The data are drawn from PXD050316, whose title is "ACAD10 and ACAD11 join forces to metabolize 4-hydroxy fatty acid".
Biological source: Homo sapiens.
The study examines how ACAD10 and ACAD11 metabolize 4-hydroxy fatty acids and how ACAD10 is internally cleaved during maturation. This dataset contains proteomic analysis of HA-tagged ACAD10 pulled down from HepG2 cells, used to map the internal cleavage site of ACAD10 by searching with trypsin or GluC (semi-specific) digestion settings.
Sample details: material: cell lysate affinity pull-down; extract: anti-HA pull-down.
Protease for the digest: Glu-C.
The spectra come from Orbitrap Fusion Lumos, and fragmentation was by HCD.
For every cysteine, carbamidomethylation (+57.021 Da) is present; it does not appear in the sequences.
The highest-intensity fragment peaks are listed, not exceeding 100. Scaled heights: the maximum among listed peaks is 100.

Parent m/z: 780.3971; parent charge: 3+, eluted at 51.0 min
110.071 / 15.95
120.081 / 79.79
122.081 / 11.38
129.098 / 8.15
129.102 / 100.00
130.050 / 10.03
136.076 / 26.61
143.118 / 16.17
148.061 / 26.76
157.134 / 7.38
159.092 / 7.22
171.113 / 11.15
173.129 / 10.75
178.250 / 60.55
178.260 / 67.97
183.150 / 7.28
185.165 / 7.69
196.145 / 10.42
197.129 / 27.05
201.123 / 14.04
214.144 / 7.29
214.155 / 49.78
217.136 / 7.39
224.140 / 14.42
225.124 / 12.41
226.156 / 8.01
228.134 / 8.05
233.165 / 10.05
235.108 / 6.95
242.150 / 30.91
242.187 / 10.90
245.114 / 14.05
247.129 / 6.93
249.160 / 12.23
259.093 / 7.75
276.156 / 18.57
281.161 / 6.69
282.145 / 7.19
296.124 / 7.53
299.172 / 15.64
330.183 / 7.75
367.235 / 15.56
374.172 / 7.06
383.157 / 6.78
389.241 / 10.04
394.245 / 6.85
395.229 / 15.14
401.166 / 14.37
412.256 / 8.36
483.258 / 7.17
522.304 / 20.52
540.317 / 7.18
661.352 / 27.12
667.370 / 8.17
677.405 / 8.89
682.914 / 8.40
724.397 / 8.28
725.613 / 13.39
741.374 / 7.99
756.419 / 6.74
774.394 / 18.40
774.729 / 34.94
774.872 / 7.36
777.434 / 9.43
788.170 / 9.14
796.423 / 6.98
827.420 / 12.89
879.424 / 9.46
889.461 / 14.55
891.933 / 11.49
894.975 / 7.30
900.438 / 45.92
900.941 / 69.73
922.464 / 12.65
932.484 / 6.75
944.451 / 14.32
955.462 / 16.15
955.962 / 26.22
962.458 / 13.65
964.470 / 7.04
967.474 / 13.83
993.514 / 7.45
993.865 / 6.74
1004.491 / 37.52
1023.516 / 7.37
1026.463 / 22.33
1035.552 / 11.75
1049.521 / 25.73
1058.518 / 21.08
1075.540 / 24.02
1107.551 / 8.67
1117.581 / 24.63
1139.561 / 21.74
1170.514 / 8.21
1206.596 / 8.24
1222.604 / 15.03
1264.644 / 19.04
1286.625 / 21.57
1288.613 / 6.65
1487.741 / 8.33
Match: QLGLQPSESIFLDDLGTNLKE, carrying a sodium ion in place of a proton (+21.982 Da) at an undetermined site
Conf.: probable
Protein: Acyl-CoA dehydrogenase family member 10 (ACAD10, Q6JQN1)
Position in protein: 200-220
Species: Homo sapiens
Peak annotations:
148.061  y1
276.156  y2
389.241  y3
661.352  y6
889.461  y8
1004.491  y9
1117.581  y10
1264.644  y11
900.438  y16 2+
964.470  y17 2+
1049.521  y19 2+
242.150  b2
299.172  b3
412.256  b4
540.317  b5
724.397  b7
962.458  b9
1075.540  b10
1222.604  b11
130.050  y1-H2O
756.419  y7-H2O
891.933  y16-NH3 2+
955.462  y17-H2O 2+
955.962  y17-NH3 2+
224.140  b2-H2O
225.124  b2-NH3
281.161  b3-H2O
282.145  b3-NH3
394.245  b4-H2O
395.229  b4-NH3
522.304  b5-H2O
944.451  b9-H2O
1058.518  b10-NH3
214.155  a2
774.394  p-H2O 3+
774.729  p-NH3 3+
143.118  int(LG-CO)
171.113  int(LG)
173.129  int(SI-CO)
201.123  int(SI)
228.134  int(NL)
242.187  int(LK)
401.166  int(DDLG)
120.081  Imm-F
900.941  y16 2+ isotope